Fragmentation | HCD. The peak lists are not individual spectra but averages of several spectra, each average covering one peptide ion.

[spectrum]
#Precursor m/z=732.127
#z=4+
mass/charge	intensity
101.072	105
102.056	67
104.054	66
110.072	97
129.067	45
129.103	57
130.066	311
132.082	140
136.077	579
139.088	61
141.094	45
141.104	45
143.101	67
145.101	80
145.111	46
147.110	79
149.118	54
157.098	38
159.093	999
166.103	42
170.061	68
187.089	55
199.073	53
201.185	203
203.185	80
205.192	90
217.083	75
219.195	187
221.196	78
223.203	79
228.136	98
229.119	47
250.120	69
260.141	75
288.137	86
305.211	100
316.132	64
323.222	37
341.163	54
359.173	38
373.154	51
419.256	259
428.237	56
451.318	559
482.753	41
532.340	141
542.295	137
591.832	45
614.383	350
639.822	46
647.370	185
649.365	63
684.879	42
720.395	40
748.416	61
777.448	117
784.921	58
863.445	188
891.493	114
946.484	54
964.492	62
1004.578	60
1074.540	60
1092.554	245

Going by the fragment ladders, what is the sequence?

Converting the precursor at m/z 732.127 (4+) to neutral mass gives 2924.479 Da.

y series read C-terminus first; origin at water plus a proton (19.018):
y1 451.318: +432.300 = K(+304.21)
y2 614.383: +163.065 = Y
y3 777.448: +163.065 = Y
y4 891.493: +114.045 = N
y5 1004.578: +113.085 = L/I
From the last y ion to the whole peptide (MH+): 1920.91 = an unassigned stretch

b ladder as read from the N-terminus, with a proton (1.007) as the base:
b1 419.256: +418.249 = N with the terminal +304.21
b2 532.340: +113.084 = L/I
b3 647.370: +115.030 = D
b4 748.416: +101.046 = T
b5 863.445: +115.029 = D
b6 964.492: +101.047 = T
b7 1092.554: +128.062 = Q

Joining the ladders at b 1092.554 and y 1004.578: 829.36 = an unassigned stretch

From these steps alone: [iTRAQ8plex]-NLDTDTQ<gap 829.36>LNYYK[iTRAQ8plex]. L stands for leucine or isoleucine, which have the same mass.

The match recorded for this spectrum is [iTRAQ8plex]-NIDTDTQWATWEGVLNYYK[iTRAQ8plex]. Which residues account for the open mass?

WATWEGV accounts for the 829.36 gap (calc. 829.376).
The peptide's calculated mass is 2924.481 Da.

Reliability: 0.99
Assignments:
| m/z | ion |
|---|---|
| 451.318 | y1 |
| 614.383 | y2 |
| 777.448 | y3 |
| 891.493 | y4 |
| 1004.578 | y5 |
| 419.256 | b1 |
| 532.340 | b2 |
| 647.370 | b3 |
| 748.416 | b4 |
| 863.445 | b5 |
| 964.492 | b6 |
| 1092.554 | b7 |
| 946.484 | b6-H2O |
| 1074.540 | b7-H2O |
| 129.103 | internal GV-CO |
| 157.098 | internal GV |
| 199.073 | internal DT-H2O |
| 217.083 | internal DT |
| 228.136 | internal LN |
| 229.119 | internal ID |
| 260.141 | internal TW-CO |
| 288.137 | internal TW |
| 316.132 | internal WE |
| 341.163 | internal WAT-H2O |
| 359.173 | internal WAT |
| 373.154 | internal WEG |
| 101.072 | Q immonium |
| 102.056 | E immonium |
| 136.077 | Y immonium |
| 159.093 | W immonium |
| 305.211 | intact tag |